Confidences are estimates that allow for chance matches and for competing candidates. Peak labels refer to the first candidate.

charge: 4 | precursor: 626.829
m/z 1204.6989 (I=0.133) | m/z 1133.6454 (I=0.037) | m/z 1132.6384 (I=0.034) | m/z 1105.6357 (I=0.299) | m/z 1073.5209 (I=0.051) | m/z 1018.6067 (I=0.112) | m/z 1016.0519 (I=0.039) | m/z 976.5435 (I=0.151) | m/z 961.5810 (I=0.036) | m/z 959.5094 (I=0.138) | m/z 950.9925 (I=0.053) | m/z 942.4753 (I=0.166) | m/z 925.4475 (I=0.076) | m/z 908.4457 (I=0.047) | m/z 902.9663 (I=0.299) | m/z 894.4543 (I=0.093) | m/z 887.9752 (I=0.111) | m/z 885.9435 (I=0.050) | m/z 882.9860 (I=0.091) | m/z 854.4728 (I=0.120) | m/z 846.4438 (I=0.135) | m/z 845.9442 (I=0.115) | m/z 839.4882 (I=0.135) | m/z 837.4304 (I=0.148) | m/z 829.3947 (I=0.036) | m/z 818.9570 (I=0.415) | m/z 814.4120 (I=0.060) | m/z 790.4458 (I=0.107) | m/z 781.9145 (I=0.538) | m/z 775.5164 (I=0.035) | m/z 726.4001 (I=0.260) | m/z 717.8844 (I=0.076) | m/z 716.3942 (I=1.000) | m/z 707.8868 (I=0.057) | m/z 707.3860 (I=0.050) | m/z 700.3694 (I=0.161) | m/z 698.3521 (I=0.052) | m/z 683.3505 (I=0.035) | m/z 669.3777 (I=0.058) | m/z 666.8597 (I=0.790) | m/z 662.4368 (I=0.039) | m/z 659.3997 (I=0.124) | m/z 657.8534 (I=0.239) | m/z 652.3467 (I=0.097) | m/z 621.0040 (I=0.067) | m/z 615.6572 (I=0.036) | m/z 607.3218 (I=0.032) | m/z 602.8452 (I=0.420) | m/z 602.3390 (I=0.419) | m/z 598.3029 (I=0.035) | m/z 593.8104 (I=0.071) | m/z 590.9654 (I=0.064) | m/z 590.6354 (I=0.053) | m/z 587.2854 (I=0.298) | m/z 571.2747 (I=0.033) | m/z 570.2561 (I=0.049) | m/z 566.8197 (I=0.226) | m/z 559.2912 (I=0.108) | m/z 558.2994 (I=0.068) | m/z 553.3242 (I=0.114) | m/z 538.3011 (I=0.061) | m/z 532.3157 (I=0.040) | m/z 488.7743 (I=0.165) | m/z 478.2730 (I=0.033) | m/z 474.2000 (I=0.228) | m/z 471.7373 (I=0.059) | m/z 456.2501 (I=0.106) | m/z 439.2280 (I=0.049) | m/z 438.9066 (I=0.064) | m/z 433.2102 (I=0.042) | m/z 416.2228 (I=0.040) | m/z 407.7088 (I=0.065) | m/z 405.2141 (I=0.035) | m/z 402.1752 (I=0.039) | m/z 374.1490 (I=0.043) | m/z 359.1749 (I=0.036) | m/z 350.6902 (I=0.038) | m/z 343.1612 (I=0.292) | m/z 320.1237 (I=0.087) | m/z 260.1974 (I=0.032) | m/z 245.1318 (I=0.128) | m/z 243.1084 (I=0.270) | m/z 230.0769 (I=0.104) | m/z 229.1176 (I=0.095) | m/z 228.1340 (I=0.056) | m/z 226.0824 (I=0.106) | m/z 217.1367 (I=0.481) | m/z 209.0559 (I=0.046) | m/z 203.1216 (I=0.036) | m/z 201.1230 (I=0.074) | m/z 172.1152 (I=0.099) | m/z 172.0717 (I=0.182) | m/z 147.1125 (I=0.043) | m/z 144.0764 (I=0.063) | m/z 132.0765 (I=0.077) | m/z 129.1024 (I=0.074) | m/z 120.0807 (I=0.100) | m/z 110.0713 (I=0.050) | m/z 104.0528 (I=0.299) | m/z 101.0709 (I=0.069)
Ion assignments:
y1	147.1125
y4	532.3157
y5	669.3777
y6	726.4001
y7	839.4882
y8	976.5435
y8²⁺	488.7743
y10	1132.6384
y10²⁺	566.8197
y11²⁺	602.3390
y12²⁺	666.8597
y13²⁺	716.3942
y14²⁺	781.9145
y15²⁺	845.9442
y16²⁺	902.9663
y17²⁺	959.5094
y18²⁺	1016.0519
b2	245.1318
b3	359.1749
b4	474.2000
b5	587.2854
b6	700.3694
b7	814.4120
b8	942.4753
b9	1073.5209
y1-H2O	129.1024
y5-NH3	652.3467
y12-H2O²⁺	657.8534
y13-H2O²⁺	707.3860
y13-NH3²⁺	707.8868
y15-NH3²⁺	837.4304
y16-NH3²⁺	894.4543
y17-NH3²⁺	950.9925
b5-NH3	570.2561
b8-NH3	925.4475
a2	217.1367
a5	559.2912
internal-DL-CO	201.1230
internal-IN	228.1340
internal-DL	229.1176
internal-ND	230.0769
internal-IND	343.1612
internal-NQM	374.1490
immonium Q	101.0709
immonium M	104.0528
immonium H	110.0713
y11²⁺ 13C	602.8452
y15²⁺ 13C	846.4438
y10 13C	1133.6454
Interpretation: MINDLINQMVEAGVHLGHQTRK 0.99
Modified residues: none | Chemical formula: C106H178N34O32S2 | Explained intensity: 68% | Observed mass: 2503.287 Da | Order not shown by the fragments: M1-I2, G13-V14, Q19-R21
Probable second peptide in the scan: NGAGFDIVSGGELFRVLK/3 at m/z 627.01, with b2 172.0717, b3 243.1084, y2 260.1974, y5 662.4368, y6 775.5164, y8 961.5810, y9 1018.6067, y10 1105.6357, y11 1204.6989

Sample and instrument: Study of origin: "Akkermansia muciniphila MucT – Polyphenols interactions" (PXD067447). The sample under study is from Akkermansia muciniphila ATCC BAA-835. The sample: strain: MucT (ATCC BAA-835); material: cells; medium: basal medium; treatment: vehicle control; time: 21 h. Cleaved with trypsin. The instrument in this experiment was Orbitrap Exploris 480; ions were fragmented by HCD.